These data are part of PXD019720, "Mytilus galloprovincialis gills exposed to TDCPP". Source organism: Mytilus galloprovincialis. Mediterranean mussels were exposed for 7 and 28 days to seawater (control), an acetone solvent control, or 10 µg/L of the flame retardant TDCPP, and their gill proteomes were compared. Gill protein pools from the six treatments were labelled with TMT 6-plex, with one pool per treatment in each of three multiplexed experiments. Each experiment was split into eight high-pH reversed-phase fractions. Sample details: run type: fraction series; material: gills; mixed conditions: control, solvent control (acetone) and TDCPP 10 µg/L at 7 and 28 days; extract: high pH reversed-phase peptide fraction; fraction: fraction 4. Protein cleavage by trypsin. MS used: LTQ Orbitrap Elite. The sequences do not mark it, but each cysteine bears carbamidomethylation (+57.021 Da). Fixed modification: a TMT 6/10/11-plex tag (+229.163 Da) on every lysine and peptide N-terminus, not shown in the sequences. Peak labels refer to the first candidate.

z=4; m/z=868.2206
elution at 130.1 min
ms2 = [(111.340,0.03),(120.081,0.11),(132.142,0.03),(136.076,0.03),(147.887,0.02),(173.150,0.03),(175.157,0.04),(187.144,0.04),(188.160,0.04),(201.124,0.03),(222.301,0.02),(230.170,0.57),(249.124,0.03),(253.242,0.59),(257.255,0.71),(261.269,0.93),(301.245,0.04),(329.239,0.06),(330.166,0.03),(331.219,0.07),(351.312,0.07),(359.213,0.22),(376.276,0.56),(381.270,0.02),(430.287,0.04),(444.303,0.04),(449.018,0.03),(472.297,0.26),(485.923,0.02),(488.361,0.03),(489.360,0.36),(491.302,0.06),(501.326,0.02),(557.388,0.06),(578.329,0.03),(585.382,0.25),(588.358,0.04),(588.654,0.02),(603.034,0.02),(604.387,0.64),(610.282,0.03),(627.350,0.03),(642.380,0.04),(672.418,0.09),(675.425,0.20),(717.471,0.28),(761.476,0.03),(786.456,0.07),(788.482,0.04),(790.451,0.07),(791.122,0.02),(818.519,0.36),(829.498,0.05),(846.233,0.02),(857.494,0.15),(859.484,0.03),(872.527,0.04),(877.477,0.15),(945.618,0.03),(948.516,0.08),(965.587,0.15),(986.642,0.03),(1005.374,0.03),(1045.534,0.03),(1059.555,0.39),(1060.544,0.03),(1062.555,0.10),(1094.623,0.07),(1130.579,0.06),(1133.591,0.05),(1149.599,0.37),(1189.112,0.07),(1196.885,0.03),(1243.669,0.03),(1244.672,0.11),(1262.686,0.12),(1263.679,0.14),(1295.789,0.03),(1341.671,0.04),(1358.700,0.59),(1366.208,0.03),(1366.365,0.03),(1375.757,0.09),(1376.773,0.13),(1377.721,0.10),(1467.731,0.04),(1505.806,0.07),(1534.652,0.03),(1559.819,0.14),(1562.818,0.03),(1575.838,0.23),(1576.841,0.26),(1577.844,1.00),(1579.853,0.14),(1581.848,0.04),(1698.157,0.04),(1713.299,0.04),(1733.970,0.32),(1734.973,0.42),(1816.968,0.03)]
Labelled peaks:
  604.387 y_3+
  230.170 cleaved tag
  376.276 y_1+
  818.519 y_5+
  489.360 y_2+
  717.471 y_4+
  965.587 y_6+
  120.081 imm. F
  1094.623 y_7+
  329.239 b_1+
  588.358 b_4+
  1467.731 y_10+
  301.245 a_1+
  430.287 b_2+
  1562.818 y_21-NH3++
  945.618 b_5+
  330.166 TID internal
  501.326 b_3+
Putative IDs:
1. VTASKPSKEEEEEEDEFTIDIK [confident]
Elemental formula: C141[13C]16H253N29[15N]4O53
Precursor error: -0.0 ppm
Share of listed intensity explained: 25%
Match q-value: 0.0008
Source protein: Sorting nexin-2 (MGAL_10B019760, A0A8B6DEG7)
Residues: 130-151
Measured neutral mass: 3468.853 Da